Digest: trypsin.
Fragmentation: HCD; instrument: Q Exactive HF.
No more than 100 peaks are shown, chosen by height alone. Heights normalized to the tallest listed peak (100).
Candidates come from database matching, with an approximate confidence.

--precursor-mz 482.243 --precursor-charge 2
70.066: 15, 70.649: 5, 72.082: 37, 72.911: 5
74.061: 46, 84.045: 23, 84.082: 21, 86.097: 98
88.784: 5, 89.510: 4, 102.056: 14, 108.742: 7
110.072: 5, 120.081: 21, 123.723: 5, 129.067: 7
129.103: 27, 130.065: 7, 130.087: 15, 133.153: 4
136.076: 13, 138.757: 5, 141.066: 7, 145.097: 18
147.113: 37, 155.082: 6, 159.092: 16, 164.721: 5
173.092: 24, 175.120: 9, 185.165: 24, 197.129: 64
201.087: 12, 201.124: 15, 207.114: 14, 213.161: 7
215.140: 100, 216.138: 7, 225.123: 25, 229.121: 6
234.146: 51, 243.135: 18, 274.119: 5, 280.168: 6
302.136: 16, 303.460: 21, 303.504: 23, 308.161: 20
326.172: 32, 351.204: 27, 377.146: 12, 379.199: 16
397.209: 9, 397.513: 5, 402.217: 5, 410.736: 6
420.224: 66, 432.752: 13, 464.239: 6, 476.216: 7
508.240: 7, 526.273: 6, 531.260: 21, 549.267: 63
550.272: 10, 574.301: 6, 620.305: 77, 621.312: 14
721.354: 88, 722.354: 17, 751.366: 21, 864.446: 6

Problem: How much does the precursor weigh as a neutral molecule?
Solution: That works out to 962.471 Da: (m/z − 1.00728) × 2.

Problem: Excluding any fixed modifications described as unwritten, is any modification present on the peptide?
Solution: Modifications to report: none.

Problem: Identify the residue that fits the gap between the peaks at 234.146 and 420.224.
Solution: Gap of 186.078 observed, consistent with residue mass 186.079 for tryptophan (W).

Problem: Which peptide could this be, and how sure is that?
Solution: ELTAEWSK
Confidence: 0.99

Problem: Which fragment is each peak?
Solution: [(147.113, "y1"), (234.146, "y2"), (420.224, "y3"), (549.267, "y4"), (620.305, "y5"), (721.354, "y6"), (243.135, "b2"), (129.103, "y1-H2O"), (130.087, "y1-NH3"), (402.217, "y3-H2O"), (531.260, "y4-H2O"), (225.123, "b2-H2O"), (326.172, "b3-H2O"), (397.209, "b4-H2O"), (102.056, "a1"), (215.140, "a2"), (145.097, "int TA-CO"), (155.082, "int TA-H2O"), (173.092, "int TA"), (201.087, "int AE"), (274.119, "int WS"), (302.136, "int TAE"), (74.061, "imm T"), (84.045, "imm E-H2O"), (84.082, "imm K-NH3"), (86.097, "imm L/I"), (159.092, "imm W"), (550.272, "y4 iso1"), (621.312, "y5 iso1"), (722.354, "y6 iso1")]

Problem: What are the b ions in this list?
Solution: b2.